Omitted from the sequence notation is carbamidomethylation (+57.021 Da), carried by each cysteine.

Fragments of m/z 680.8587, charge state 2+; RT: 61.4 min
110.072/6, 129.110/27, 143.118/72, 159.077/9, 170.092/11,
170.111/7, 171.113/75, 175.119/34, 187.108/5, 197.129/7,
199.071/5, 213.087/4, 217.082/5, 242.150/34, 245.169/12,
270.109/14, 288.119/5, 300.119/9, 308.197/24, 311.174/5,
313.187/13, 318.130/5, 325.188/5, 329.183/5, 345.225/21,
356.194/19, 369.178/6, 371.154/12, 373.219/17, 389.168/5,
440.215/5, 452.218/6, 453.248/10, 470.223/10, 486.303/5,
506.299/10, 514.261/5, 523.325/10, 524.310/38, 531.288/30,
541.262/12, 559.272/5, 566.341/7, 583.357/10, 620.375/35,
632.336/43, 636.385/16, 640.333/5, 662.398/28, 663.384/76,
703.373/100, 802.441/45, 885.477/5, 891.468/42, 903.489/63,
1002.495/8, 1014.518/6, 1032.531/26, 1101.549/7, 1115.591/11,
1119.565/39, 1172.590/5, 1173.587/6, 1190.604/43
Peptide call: AVASETVATGEGLR
Confidence in the match: 99%
Alternative assignments: none found
Modified residues: none; Chemical formula: C56H97N17O22; Calculated mass: 1359.6994 Da; Intensity explained: 60%; Backbone bonds with an ion: 10 of 13; Protein: Tripartite motif-containing protein 2 (TRIM2, Q9C040); Position in protein: 323-336; Cleavage: one end was not made by the enzyme; Order not shown by the fragments: A1-V2, G10-E11, G12-L13
Peak annotations:
110.072/6 <n/a>, 129.110/27 <n/a>, 143.118/72 <a2>, 159.077/9 <int AS>, 170.092/11 <n/a>,
170.111/7 <n/a>, 171.113/75 <b2>, 175.119/34 <y1>, 187.108/5 <n/a>, 197.129/7 <n/a>,
199.071/5 <int SE-H2O>, 213.087/4 <n/a>, 217.082/5 <int SE>, 242.150/34 <b3>, 245.169/12 <n/a>,
270.109/14 <int ASE-H2O>, 288.119/5 <int ASE>, 300.119/9 <int SET-H2O>, 308.197/24 <n/a>, 311.174/5 <b4-H2O>,
313.187/13 <n/a>, 318.130/5 <int SET>, 325.188/5 <n/a>, 329.183/5 <b4>, 345.225/21 <y3>,
356.194/19 <n/a>, 369.178/6 <n/a>, 371.154/12 <n/a>, 373.219/17 <n/a>, 389.168/5 <int ASET>,
440.215/5 <b5-H2O>, 452.218/6 <n/a>, 453.248/10 <n/a>, 470.223/10 <n/a>, 486.303/5 <n/a>,
506.299/10 <n/a>, 514.261/5 <y5-NH3>, 523.325/10 <n/a>, 524.310/38 <n/a>, 531.288/30 <y5>,
541.262/12 <b6-H2O>, 559.272/5 <b6>, 566.341/7 <n/a>, 583.357/10 <n/a>, 620.375/35 <n/a>,
632.336/43 <y6>, 636.385/16 <n/a>, 640.333/5 <b7-H2O>, 662.398/28 <n/a>, 663.384/76 <n/a>,
703.373/100 <y7>, 802.441/45 <y8>, 885.477/5 <y9-H2O>, 891.468/42 <n/a>, 903.489/63 <y9>,
1002.495/8 <n/a>, 1014.518/6 <y10-H2O>, 1032.531/26 <y10>, 1101.549/7 <y11-H2O>, 1115.591/11 <n/a>,
1119.565/39 <y11>, 1172.590/5 <y12-H2O>, 1173.587/6 <y12-H2O+i>, 1190.604/43 <y12>

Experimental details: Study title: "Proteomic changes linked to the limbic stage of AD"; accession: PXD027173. organism=Homo sapiens. Sample conditions: material: brain tissue, entorhinal cortex; clinical group: Alzheimer's disease (Braak stage III-IV); extract: NAS-d3 chemical acetylation, unenriched peptides (global proteome and acetylome). Proteins were subjected to digestion with trypsin. Instrument used: Q Exactive HF. Fragmentation used: HCD.